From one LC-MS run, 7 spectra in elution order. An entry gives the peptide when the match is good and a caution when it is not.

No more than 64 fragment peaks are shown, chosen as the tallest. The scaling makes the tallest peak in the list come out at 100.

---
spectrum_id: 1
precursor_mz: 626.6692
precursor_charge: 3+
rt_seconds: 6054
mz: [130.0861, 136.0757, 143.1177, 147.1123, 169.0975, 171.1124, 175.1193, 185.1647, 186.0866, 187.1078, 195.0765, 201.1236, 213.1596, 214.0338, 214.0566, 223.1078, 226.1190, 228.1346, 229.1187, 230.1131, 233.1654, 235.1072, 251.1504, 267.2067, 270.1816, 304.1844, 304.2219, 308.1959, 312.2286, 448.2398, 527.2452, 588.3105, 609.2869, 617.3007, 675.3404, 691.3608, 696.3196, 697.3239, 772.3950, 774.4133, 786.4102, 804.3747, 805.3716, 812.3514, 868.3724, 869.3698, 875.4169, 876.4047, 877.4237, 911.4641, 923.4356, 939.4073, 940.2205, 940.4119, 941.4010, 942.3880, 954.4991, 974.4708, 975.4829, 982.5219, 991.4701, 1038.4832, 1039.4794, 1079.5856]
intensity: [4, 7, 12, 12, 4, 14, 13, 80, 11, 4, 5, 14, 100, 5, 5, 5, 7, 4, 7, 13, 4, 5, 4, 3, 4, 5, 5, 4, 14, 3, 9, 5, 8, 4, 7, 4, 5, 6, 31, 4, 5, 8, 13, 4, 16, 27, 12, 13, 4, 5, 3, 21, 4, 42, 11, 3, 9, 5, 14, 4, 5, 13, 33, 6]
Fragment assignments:
175.1193,y1
588.3105,y6
675.3404,y7
772.3950,y8
982.5219,y10
1079.5856,y11
230.1131,b2
448.2398,b8++
975.4829,b9-NH3
Suggested sequence: TQQSKPQPPLPSTGPASR picked at isotope +1
Confidence: 85%
Also possible: another sequence or form (prob. 15%)
Modified residues: none
Explained intensity: 13%
Cleavages seen: 7 of 17
Species: Callithrix jacchus

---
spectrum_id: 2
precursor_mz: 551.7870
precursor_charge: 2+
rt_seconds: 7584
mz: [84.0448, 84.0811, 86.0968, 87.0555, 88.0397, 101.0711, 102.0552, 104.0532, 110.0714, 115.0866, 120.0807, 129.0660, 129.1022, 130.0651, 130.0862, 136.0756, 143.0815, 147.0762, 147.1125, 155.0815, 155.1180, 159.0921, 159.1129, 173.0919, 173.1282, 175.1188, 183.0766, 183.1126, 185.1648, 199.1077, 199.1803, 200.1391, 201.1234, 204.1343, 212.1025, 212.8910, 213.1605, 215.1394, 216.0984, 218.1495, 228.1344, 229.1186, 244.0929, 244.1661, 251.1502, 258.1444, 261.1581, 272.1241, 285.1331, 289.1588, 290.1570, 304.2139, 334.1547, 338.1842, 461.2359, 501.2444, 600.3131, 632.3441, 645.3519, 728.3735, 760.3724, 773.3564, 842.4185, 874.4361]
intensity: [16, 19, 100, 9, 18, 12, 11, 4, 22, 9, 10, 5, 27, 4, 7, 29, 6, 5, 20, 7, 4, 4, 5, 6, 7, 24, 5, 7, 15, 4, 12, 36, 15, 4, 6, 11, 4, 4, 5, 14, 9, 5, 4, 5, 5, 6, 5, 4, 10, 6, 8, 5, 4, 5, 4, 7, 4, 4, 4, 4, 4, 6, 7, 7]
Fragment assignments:
147.1125,y1
218.1495,y2
461.2359,y4
645.3519,y6
760.3724,y7
874.4361,y8
228.1344,b2
129.1022,y1-H2O
130.0862,y1-NH3
201.1234,y2-NH3
87.0555,a1
200.1391,a2
84.0448,imm. Q-NH3
84.0811,imm. K-NH3
86.0968,imm. L/I
88.0397,imm. D
101.0711,imm. Q
Suggested sequence: NLNDAIQDAK picked at isotope +1
Confidence: 90%
Also possible: none close
Modified residues: none
Explained intensity: 48%
Cleavages seen: 6 of 9
Species: Callithrix jacchus

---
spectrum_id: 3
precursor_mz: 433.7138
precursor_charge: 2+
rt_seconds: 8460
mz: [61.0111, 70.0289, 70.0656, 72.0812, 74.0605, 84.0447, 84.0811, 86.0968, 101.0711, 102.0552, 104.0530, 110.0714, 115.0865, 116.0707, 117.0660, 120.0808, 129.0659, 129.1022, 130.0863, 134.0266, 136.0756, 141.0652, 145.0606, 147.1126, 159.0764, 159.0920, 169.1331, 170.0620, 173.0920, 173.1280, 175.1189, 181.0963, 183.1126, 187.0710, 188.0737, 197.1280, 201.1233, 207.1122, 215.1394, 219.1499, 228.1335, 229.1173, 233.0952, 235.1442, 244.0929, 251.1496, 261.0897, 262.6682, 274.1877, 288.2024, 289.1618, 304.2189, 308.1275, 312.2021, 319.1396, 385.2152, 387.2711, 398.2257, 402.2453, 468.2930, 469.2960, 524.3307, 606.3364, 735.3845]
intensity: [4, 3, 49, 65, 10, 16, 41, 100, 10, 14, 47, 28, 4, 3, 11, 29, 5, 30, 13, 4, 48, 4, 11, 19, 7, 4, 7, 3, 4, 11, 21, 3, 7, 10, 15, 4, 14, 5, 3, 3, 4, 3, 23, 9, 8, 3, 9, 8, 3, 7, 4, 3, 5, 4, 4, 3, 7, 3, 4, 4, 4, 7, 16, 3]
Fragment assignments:
175.1189,y1
289.1618,y2
402.2453,y3
606.3364,y5
735.3845,y6
261.0897,b2
385.2152,y3-NH3
233.0952,a2
84.0447,imm. E-H2O
86.0968,imm. L/I
102.0552,imm. E
104.0530,imm. M
120.0808,imm. F
Suggested sequence: MEGFLNR
Confidence: 60%
Also possible: another sequence or form (prob. 40%)

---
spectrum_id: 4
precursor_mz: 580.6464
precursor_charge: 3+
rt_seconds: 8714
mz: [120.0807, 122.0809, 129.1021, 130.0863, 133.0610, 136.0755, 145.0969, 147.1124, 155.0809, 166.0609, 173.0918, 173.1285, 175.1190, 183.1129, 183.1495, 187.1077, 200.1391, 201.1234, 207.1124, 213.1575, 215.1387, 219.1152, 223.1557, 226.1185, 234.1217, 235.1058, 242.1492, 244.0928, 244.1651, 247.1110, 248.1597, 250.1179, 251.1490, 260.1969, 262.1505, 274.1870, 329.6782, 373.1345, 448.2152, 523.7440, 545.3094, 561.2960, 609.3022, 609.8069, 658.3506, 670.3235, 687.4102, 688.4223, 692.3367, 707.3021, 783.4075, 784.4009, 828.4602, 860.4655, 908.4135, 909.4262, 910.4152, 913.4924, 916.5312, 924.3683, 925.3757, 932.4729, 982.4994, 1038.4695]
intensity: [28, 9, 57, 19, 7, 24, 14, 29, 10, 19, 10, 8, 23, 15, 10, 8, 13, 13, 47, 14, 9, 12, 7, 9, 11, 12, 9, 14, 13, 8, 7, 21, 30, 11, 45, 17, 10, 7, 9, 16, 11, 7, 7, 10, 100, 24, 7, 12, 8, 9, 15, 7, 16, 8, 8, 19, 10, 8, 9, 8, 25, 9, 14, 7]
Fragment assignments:
175.1190,y1
262.1505,y2
448.2152,y4
561.2960,y5
658.3506,y6
329.6782,y6++
828.4602,y8
207.1124,b3++
670.3235,b5
783.4075,b6
982.4994,b8
Suggested sequence: QRQEQIQAVPLADSR picked at isotope +1
Confidence: 99%
Also possible: none close
Modified residues: none
Explained intensity: 30%
Cleavages seen: 10 of 14
Species: Callithrix jacchus

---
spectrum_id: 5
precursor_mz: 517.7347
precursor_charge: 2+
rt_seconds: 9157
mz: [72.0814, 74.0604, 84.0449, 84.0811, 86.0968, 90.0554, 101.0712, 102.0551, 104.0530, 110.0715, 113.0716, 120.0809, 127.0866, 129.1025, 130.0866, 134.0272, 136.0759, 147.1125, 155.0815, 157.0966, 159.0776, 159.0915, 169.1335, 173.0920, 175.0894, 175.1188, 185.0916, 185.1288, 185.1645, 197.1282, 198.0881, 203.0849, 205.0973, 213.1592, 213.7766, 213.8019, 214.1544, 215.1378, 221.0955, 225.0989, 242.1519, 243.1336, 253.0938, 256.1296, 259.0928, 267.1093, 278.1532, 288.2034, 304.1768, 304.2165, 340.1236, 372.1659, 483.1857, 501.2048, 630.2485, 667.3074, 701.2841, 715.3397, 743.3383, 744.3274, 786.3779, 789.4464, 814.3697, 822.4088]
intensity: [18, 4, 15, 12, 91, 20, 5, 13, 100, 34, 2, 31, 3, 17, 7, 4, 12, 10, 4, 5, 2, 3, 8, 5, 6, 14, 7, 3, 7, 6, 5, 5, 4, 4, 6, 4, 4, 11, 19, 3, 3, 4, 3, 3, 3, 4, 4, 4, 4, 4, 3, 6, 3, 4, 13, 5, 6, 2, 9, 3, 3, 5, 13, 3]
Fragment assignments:
90.0554,y1
221.0955,y2
372.1659,b3
501.2048,b4
630.2485,b5
743.3383,b6
814.3697,b7
203.0849,y2-H2O
715.3397,a6
786.3779,a7
185.1288,int(IA)
215.1378,int(EI-CO)
225.0989,int(SH)
243.1336,int(EI)
259.0928,int(EE)
267.1093,int(HE)
483.1857,int(SHEE)
84.0449,imm. E-H2O
86.0968,imm. L/I
102.0551,imm. E
104.0530,imm. M
110.0715,imm. H
120.0809,imm. F
Suggested sequence: FSHEEIAMA
Confidence: 99%
Also possible: none close
Modified residues: none
Explained intensity: 63%
Cleavages seen: 6 of 8
Species: Callithrix jacchus

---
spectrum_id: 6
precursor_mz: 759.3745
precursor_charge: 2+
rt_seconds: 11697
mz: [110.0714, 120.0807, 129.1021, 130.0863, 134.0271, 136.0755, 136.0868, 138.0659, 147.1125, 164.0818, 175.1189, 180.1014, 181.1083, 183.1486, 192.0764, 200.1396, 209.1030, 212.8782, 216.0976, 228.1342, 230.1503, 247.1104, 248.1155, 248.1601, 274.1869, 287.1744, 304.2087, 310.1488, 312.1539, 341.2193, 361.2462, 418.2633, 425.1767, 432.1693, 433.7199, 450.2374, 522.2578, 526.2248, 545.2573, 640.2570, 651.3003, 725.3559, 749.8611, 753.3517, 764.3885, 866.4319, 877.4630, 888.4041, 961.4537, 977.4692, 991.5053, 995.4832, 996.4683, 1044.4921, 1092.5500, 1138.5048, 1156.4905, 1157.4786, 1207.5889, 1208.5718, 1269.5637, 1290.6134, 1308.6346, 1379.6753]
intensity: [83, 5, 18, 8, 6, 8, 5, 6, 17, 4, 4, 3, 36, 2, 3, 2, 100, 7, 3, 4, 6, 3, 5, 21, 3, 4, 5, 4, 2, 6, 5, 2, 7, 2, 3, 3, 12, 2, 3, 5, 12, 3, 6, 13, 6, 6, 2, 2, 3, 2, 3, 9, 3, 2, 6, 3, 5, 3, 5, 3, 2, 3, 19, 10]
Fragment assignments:
147.1125,y1
248.1601,y2
361.2462,y3
522.2578,y4
651.3003,y5
764.3885,y6
877.4630,y7
991.5053,y8
1092.5500,y9
1207.5889,y10
1308.6346,y11
1379.6753,y12
209.1030,b2
310.1488,b3
425.1767,b4
526.2248,b5
640.2570,b6
753.3517,b7
866.4319,b8
433.7199,b8++
995.4832,b9
1156.4905,b10
1269.5637,b11
129.1021,y1-H2O
130.0863,y1-NH3
230.1503,y2-H2O
1290.6134,y11-H2O
977.4692,b9-H2O
181.1083,a2
725.3559,a7
749.8611,parent-H2O++
200.1396,int(NL-CO)
216.0976,int(TN)
228.1342,int(NL)
341.2193,int(NLI)
432.1693,int(TDTN)
110.0714,imm. H
Suggested sequence: HATDTNLIEC[Carboxymethyl]LTK picked at isotope +1
Confidence: 99%
Also possible: none close
Modified residues: carboxymethylation on C10
Explained intensity: 82%
Cleavages seen: 12 of 12
Species: Callithrix jacchus

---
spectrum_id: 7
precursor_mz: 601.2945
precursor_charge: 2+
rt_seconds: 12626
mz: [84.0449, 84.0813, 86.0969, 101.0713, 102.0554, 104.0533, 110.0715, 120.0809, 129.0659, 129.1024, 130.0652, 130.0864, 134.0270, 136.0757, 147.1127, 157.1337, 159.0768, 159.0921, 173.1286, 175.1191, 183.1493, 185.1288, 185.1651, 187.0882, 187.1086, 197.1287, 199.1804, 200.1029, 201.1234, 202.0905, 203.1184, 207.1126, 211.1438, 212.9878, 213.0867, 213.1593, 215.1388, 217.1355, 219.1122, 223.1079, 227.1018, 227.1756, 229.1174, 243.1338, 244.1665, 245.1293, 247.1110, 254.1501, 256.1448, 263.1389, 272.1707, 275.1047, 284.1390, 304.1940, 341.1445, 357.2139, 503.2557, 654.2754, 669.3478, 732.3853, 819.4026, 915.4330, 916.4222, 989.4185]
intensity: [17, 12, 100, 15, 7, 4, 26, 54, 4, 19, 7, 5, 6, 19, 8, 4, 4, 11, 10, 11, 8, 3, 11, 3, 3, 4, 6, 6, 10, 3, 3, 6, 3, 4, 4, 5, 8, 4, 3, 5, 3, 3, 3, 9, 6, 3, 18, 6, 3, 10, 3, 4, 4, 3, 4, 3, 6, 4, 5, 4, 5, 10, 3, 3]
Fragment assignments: no assignments
Suggested sequence: unassigned

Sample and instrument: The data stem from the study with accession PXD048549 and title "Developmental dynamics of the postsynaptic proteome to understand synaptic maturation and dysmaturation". Organisms in this study: Callithrix jacchus and Mus musculus. Sample conditions: health: normal; time: adult; extract: postsynaptic density fraction. Digest: trypsin. Precursors were fragmented using HCD; instrument: Q Exactive HF-X.